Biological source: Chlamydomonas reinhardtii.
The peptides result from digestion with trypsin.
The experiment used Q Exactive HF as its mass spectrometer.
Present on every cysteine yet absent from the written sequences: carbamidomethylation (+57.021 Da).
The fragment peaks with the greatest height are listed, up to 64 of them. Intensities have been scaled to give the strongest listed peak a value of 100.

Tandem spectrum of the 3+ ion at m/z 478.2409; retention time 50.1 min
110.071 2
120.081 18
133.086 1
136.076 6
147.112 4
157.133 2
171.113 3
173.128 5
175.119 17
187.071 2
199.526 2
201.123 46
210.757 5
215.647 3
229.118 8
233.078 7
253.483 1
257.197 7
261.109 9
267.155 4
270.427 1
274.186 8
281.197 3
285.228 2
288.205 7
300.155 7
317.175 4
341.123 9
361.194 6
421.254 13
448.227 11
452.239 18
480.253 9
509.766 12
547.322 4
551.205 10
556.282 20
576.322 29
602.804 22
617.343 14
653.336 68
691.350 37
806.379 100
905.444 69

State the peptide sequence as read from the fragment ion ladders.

The precursor is at m/z 478.2409, its charge is 3+, and its neutral mass is 1431.701 Da.

y series, C-terminal end first, starting from the mass of water plus a proton (19.018):
y1 175.119: +156.101 = R
y2 361.194: +186.075 = W
y3 448.227: +87.033 = S
y4 576.322: +128.095 = K
y5 691.350: +115.028 = D
y6 806.379: +115.029 = D
y7 905.444: +99.065 = V
Last y -> MH+ (whole peptide): 527.26 = a gap of unknown composition

b series read N-terminus first; origin at a proton (1.007):
b2 229.118: +228.111 = a gap (could be D + L/I, or E + V, or M + P, in either order)
b3 300.155: +71.037 = A

Joining the ladders at b 300.155 and y 905.444: 228.12 = a gap (could be D + L/I, or E + V, in either order)

These steps get as far as (228.111 Da)A(228.12 Da)VDDKSWR, leaving the gaps open.

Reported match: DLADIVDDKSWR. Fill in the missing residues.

DL accounts for the 228.111 gap (calc. 228.111).
DI accounts for the 228.12 gap (calc. 228.111).
Peptide mass: 1431.699 Da (calculated).

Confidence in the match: 99%
Annotation: 175.119: y1 | 187.071: internal AD | 201.123: a2 | 229.118: b2 | 300.155: b3 | 361.194: y2 | 448.227: y3 | 509.766: y8²⁺ | 576.322: y4 | 602.804: y10²⁺ | 691.350: y5 | 806.379: y6 | 905.444: y7